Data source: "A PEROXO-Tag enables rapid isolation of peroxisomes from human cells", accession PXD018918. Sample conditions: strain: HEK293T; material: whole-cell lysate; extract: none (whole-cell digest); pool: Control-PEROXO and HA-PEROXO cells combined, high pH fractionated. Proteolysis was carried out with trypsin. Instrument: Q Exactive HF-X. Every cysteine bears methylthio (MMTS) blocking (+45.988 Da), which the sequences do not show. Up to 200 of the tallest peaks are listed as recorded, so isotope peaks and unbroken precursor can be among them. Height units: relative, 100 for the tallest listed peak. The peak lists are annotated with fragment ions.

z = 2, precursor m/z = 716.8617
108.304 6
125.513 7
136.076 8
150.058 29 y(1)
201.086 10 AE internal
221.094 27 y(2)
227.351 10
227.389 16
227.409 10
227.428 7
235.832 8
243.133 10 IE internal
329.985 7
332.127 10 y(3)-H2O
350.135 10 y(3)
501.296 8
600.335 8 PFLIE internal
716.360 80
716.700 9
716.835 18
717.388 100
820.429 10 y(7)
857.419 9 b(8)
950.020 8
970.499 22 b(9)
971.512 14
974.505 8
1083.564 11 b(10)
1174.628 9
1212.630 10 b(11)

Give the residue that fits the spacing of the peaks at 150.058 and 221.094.
The gap is 71.036, which matches alanine (A), residue mass 71.037.

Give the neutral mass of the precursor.
First m/z − 1.00728, then × 2: 1431.709 Da.

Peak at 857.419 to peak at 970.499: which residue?
The match is leucine or isoleucine (L/I): gap 113.080, residue mass 113.084.

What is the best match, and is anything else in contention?
#1 AVAENQPFLIEAM - 99%